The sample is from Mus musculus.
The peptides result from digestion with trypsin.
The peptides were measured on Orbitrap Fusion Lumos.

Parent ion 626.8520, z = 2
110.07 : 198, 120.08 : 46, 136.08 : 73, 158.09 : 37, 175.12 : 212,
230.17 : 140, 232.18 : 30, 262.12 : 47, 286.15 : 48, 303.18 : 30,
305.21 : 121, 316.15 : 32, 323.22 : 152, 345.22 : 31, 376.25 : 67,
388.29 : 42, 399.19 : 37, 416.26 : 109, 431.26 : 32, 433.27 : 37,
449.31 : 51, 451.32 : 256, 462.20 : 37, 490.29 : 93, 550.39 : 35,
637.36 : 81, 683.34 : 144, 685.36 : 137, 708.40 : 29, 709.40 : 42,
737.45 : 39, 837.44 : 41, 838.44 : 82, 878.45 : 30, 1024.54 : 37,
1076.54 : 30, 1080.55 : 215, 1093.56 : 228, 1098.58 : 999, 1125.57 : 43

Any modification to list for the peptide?
Yes, it carries a TMTpro tag on the N-terminus.

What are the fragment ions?
y(1) (175.12) | y(2) (303.18) | y(3) (416.26) | b(1) (376.25) | b(2) (490.29) | b(3) (637.36) | b(4) (708.40) | b(5) (837.44) | y(1)-NH3 (158.09) | y(2)-NH3 (286.15) | immonium F (120.08) | intact tag (305.21)

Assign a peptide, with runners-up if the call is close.
[+304.2071]-ANFAEIQR (99%)